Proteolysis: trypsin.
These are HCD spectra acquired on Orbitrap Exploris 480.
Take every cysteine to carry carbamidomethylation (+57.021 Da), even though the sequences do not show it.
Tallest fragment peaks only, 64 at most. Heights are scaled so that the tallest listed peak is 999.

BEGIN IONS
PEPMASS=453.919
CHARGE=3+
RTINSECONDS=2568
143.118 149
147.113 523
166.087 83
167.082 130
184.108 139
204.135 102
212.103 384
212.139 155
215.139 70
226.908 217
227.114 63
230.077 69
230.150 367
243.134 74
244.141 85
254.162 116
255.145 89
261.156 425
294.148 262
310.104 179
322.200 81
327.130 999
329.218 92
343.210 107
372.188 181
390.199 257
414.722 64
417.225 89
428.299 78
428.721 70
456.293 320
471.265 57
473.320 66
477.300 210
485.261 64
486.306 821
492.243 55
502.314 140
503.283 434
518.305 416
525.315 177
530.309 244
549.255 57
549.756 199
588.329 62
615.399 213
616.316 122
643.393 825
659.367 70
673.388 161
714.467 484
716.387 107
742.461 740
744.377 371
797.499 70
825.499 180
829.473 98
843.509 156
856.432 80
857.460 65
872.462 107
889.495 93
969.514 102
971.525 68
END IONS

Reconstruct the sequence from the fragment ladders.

A precursor at m/z 453.919 with charge 3+ means a neutral mass of 1358.735 Da.

Starting from water plus a proton (19.018), the y series reads from the C-terminus:
y1 147.113: +128.095 = K
y2 204.135: +57.022 = G
y3 261.156: +57.021 = G
y4 390.199: +129.043 = E
y5 503.283: +113.084 = L/I
y7 673.388: +170.105 = possibly A + V, or G + L/I (order not shown)
MH+ - last y ion: 686.35 = unidentified residues

b-ion ladder, read starting at the N-terminus, from a single proton (1.007):
b2 244.141: +243.134 = possibly D + K, or R + S (order not shown)
b3 343.210: +99.069 = V
b4 456.293: +113.083 = L/I
b? 744.377: +288.084 = possibly C(+57.02) + Q (order not shown)
b? 857.460: +113.083 = L/I

Across the two ladders, b 456.293 to the complement of y 673.388: 231.07 = possibly A + C(+57.02) (order not shown)
Across the two ladders, b 744.377 to the complement of y 673.388: 57.02 = G

Sequence with mass gaps: {243.134}VL{231.07}GLLEGGK. I and L are not distinguished.

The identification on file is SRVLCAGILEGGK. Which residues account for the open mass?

- SR: calculated 243.133, observed 243.134
- C(cam)A: calculated 231.068, observed 231.07
Its calculated mass is 1358.734 Da, and the precursor gives 1358.735.

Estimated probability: 0.99
Annotation: y1 = 147.11 | y2 = 204.14 | b2-NH3 = 227.11 | b2 = 244.14 | y3 = 261.16 | b3 = 343.21 | y4-H2O = 372.19 | y4 = 390.20 | a4 = 428.30 | b4 = 456.29 | y5 = 503.28 | y7 = 673.39 | a7 = 716.39 | b7 = 744.38 | a8 = 829.47 | b8 = 857.46